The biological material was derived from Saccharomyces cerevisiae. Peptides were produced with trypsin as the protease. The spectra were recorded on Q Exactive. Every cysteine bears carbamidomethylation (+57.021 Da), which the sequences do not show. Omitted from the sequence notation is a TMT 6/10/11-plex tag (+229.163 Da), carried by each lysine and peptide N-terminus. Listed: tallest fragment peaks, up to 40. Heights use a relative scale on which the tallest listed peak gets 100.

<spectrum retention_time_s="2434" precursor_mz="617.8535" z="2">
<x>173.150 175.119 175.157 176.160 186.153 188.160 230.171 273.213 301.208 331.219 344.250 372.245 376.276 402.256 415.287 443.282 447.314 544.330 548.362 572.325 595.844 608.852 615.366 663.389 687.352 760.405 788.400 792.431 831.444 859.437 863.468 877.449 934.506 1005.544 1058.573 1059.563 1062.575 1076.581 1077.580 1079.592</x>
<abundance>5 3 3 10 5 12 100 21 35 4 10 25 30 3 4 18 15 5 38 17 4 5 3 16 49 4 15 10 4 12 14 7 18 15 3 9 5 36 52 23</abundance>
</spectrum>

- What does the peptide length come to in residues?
  8 amino acid residues.

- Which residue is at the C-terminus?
  Lysine [K].

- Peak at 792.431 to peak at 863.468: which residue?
  The residue mass of alanine (A) is 71.037, which matches the gap of 71.037.

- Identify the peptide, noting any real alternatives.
  AAAEDTAK
How sure: almost certain

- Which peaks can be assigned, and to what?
  376.28,y1
447.31,y2
548.36,y3
663.39,y4
792.43,y5
863.47,y6
934.51,y7
301.21,b1
372.25,b2
443.28,b3
572.33,b4
687.35,b5
788.40,b6
859.44,b7
273.21,a1
344.25,a2
415.29,a3
544.33,a4
760.41,a6
831.44,a7
608.85,parent-H2O++
230.17,tag ion

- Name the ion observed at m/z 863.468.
  It is y6 at m/z 863.468: the last 6 residues (AEDTAK), charge 1+.